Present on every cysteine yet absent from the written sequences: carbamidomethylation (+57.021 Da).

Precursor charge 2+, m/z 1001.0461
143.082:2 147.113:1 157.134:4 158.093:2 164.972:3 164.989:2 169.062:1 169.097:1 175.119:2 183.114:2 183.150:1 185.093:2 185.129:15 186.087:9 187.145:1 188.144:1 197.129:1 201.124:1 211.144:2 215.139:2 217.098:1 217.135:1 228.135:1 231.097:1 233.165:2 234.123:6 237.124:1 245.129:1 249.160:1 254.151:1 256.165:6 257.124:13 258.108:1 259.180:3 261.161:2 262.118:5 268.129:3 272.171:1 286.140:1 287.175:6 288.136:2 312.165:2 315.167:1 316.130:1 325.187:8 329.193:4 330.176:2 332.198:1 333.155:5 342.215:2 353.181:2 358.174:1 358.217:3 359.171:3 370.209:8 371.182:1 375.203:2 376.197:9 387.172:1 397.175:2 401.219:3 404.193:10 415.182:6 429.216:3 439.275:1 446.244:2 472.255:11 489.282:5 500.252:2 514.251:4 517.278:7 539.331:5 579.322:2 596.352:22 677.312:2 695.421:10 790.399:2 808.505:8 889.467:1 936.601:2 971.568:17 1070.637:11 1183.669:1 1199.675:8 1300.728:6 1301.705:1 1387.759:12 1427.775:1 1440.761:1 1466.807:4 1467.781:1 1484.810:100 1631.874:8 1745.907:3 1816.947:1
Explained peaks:
| m/z | ion |
|---|---|
| 175.119 | y1 |
| 272.171 | y2 |
| 329.193 | y3 |
| 539.331 | y5 |
| 596.352 | y6 |
| 695.421 | y7 |
| 808.505 | y8 |
| 971.568 | y9 |
| 1070.637 | y10 |
| 1199.675 | y11 |
| 1300.728 | y12 |
| 1387.759 | y13 |
| 1484.810 | y14 |
| 1631.874 | y15 |
| 1745.907 | y16 |
| 1816.947 | y17 |
| 185.129 | b2 |
| 256.165 | b3 |
| 370.209 | b4 |
| 517.278 | b5 |
| 158.093 | y1-NH3 |
| 312.165 | y3-NH3 |
| 579.322 | y6-NH3 |
| 1466.807 | y14-H2O |
| 1467.781 | y14-NH3 |
| 353.181 | b4-NH3 |
| 500.252 | b5-NH3 |
| 157.134 | a2 |
| 342.215 | a4 |
| 489.282 | a5 |
| 143.082 | AA internal |
| 183.150 | PI-CO internal |
| 185.093 | PS internal |
| 186.087 | AN internal |
| 211.144 | PI internal |
| 217.135 | FP-CO internal |
| 231.097 | TE internal |
| 234.123 | NF-CO internal |
| 245.129 | FP internal |
| 254.151 | VGP internal |
| 257.124 | AAN internal |
| 262.118 | NF internal |
| 268.129 | PST-H2O internal |
| 286.140 | PST internal |
| 325.187 | GPIG internal |
| 333.155 | ANF internal |
| 359.171 | NFP internal |
| 404.193 | AANF internal |
| 415.182 | PSTE internal |
| 514.251 | PSTEV internal |
| 677.312 | PSTEVY internal |
Interpretation: IAANFPSTEVYLVGPIGPR (confidence 99%)
Chemical formula: C93H145N23O26
Monoisotopic mass: 2000.0731 Da
Matched intensity: 80%
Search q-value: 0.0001

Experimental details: Organisms in this study: Caenorhabditis elegans and Homo sapiens. Enzymatic digestion was performed using trypsin. MS2 spectra: HCD, acquired on Q Exactive HF.